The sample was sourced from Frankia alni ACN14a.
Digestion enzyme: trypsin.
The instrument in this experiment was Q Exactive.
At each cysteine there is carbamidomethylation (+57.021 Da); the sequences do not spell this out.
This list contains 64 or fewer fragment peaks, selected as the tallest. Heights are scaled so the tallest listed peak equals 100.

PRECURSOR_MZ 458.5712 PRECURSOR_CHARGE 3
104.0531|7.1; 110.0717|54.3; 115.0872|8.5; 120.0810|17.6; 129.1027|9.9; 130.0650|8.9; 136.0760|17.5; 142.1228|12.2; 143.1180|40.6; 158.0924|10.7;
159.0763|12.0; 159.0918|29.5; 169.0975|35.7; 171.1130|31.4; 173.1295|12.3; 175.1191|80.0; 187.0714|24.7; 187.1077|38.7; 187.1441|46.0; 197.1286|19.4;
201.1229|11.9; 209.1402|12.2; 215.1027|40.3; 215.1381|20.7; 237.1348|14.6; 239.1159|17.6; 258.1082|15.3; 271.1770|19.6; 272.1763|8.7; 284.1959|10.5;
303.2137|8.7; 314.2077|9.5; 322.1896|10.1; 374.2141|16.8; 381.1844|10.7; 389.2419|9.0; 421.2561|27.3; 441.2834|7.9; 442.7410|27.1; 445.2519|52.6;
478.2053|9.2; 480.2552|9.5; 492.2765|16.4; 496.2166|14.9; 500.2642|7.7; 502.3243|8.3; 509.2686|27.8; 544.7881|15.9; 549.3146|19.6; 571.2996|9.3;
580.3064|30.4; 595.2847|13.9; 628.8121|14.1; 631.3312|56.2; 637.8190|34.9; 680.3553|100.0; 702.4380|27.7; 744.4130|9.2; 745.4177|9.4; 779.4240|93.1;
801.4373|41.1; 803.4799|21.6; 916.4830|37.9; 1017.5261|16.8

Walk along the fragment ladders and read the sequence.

In neutral form, the 3+ precursor at m/z 458.5712 has a mass of 1372.692 Da.

Start at 19.018 (water plus a proton) and follow the y series from the C-terminus:
y1 175.1191: +156.1013 = R
y2 322.1896: +147.0705 = F
y3 421.2561: +99.0665 = V
y4 549.3146: +128.0585 = Q
y5 680.3553: +131.0407 = M
y6 779.4240: +99.0687 = V
y7 916.4830: +137.0590 = H
y8 1017.5261: +101.0431 = T
What is left from the last y ion to MH+: 356.17 = a stretch that the mass alone does not identify

b series, read from the N-terminus, beginning at a proton (1.007):
b2 215.1027: +214.0954 = possibly D + V (order not shown)
b? 595.2847: +380.1820 = a stretch that the mass alone does not identify

Joining the ladders at b 215.1027 and y 1017.5261: 142.08 = perhaps A + A

Together the steps give {214.0954}{142.08}THVMQVFR, with each open stretch written as its mass.

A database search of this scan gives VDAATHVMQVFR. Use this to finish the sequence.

- VD: calculated 214.095, observed 214.0954
- AA: calculated 142.074, observed 142.08
The whole peptide comes to 1372.692 Da, against 1372.692 measured.

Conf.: 99%
Assigned peaks: {"175.1191": "y1", "322.1896": "y2", "421.2561": "y3", "549.3146": "y4", "680.3553": "y5", "779.4240": "y6", "916.4830": "y7", "1017.5261": "y8", "509.2686": "y8(2+)", "544.7881": "y9(2+)", "580.3064": "y10(2+)", "637.8190": "y11(2+)", "215.1027": "b2", "595.2847": "b6", "158.0924": "y1-17", "500.2642": "y8-18(2+)", "571.2996": "y10-18(2+)", "628.8121": "y11-18(2+)", "187.1077": "a2", "159.0763": "int(DA-28)", "187.0714": "int(DA)", "209.1402": "int(HV-28)", "237.1348": "int(HV)", "239.1159": "int(TH)", "258.1082": "int(DAA)", "104.0531": "immonium M", "110.0717": "immonium H", "120.0810": "immonium F"}
Another precursor seems to contribute: IGLWAAQR (2+), giving b2 171.1130, b3 284.1959, y3 374.2141, y4 445.2519, y5 631.3312, y6 744.4130, y7 801.4373